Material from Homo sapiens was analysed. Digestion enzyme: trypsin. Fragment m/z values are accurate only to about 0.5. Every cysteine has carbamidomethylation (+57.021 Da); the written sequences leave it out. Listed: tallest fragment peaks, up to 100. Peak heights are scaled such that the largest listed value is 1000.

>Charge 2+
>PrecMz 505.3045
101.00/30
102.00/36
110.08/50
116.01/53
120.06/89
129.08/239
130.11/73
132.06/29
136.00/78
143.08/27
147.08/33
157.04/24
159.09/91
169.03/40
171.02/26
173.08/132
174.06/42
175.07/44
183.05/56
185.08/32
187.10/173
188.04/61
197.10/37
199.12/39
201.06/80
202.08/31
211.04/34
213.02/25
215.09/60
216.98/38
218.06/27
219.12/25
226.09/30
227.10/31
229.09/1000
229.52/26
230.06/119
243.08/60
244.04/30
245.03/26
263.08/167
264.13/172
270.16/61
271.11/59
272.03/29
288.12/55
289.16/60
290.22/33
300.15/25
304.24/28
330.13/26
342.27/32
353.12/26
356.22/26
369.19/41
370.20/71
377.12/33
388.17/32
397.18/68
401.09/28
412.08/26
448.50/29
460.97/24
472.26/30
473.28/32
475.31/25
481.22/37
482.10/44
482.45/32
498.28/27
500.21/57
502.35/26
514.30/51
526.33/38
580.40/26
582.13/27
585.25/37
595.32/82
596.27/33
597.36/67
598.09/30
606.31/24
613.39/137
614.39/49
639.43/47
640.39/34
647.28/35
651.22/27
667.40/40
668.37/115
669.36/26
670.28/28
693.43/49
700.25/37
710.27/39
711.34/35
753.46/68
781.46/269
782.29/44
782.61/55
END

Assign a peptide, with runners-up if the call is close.
* EVASIILHK (90%)

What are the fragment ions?
mz,ion
147.08,y1
397.18,y3
781.46,y7
229.09,b2
300.15,b3
500.21,b5
613.39,b6
129.08,y1-H2O
211.04,b2-H2O
369.19,b4-H2O
595.32,b6-H2O
102.00,a1
201.06,a2
110.08,immonium H
596.27,b6-H2O isotope
614.39,b6 isotope
782.29,y7 isotope

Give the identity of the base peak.
The ion b2 accounts for m/z 229.09: the first 2 residues (EV), charge 1+.

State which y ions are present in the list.
y1, y3 and y7.

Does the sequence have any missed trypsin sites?
No missed sites.

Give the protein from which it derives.
Serine protease 55 (PRSS55, Q6UWB4), residues 138 to 146.